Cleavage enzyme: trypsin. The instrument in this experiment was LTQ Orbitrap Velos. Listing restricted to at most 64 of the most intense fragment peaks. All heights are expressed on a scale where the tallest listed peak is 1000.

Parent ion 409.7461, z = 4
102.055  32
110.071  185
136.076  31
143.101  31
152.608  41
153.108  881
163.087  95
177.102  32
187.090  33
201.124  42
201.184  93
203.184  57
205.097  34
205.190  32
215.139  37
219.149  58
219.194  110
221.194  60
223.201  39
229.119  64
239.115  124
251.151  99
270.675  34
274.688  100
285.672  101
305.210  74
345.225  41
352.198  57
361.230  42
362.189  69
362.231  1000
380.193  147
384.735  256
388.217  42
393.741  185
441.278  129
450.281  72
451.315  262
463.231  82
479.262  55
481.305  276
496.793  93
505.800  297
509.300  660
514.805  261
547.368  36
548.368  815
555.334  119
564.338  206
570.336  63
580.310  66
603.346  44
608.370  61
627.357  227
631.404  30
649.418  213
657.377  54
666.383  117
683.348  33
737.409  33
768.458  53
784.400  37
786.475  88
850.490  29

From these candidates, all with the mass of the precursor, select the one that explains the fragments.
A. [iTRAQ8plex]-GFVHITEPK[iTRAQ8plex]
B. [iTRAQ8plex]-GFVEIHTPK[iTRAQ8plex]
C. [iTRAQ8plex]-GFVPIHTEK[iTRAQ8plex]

B = [iTRAQ8plex]-GFVEIHTPK[iTRAQ8plex]. Matched b and y ions: 8 for A, 14 for B and 6 for C.

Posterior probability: 0.99
Peak assignments: 451.315 (y(1)), 548.368 (y(2)), 274.688 (y(2)++), 649.418 (y(3)), 786.475 (y(4)), 393.741 (y(4)++), 450.281 (y(5)++), 514.805 (y(6)++), 564.338 (y(7)++), 362.231 (b(1)), 509.300 (b(2)), 608.370 (b(3)), 737.409 (b(4)), 850.490 (b(5)), 631.404 (y(3)-H2O), 768.458 (y(4)-H2O), 384.735 (y(4)-H2O++), 441.278 (y(5)-H2O++), 505.800 (y(6)-H2O++), 555.334 (y(7)-H2O++), 481.305 (a(2)), 201.124 (internal VE-CO), 229.119 (internal VE), 239.115 (internal HT), 251.151 (internal IH), 352.198 (internal IHT), 380.193 (internal EIH), 479.262 (internal VEIH), 102.055 (Imm-E), 110.071 (Imm-H), 305.210 (cleaved tag)